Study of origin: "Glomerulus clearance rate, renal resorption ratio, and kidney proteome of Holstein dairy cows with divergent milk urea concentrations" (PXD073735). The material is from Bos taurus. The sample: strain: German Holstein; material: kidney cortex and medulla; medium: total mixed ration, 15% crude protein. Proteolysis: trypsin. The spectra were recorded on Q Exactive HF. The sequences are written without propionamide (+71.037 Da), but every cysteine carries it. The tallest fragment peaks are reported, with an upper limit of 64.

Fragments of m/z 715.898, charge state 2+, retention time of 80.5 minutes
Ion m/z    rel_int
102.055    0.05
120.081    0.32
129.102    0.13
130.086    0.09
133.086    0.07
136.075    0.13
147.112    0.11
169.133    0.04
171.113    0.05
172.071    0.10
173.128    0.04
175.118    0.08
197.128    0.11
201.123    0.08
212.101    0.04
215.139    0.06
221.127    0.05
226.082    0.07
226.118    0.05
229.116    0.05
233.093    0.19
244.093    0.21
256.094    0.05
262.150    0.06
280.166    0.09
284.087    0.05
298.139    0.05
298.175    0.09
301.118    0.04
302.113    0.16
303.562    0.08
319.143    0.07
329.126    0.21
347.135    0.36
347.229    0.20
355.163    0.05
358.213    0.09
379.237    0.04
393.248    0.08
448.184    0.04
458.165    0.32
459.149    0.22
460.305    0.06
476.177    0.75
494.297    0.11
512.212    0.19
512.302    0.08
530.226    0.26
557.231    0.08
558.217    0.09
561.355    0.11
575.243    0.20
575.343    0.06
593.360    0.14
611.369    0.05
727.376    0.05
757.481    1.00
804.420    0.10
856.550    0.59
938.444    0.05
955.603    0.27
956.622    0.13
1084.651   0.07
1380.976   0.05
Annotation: {"147.11": "y1", "347.23": "y3", "460.31": "y4", "561.36": "y5", "757.48": "y7", "856.55": "y8", "955.60": "y9", "1084.65": "y10", "233.09": "b2", "347.14": "b3", "476.18": "b4", "575.24": "b5", "129.10": "y1-H2O", "130.09": "y1-NH3", "329.13": "b3-H2O", "458.17": "b4-H2O", "459.15": "b4-NH3", "557.23": "b5-H2O", "558.22": "b5-NH3", "319.14": "a3", "448.18": "a4", "169.13": "internal-VP-CO", "172.07": "internal-GN", "173.13": "internal-VT-CO", "197.13": "internal-VP", "201.12": "internal-VT", "215.14": "internal-TI", "226.08": "internal-NE-H2O", "229.12": "internal-EV", "244.09": "internal-NE", "280.17": "internal-PVT-H2O", "298.18": "internal-PVT", "102.06": "immonium E", "120.08": "immonium F"}
Sequences that fit:
1. (+27.99)-FGNEVVPVTITVK (leaning)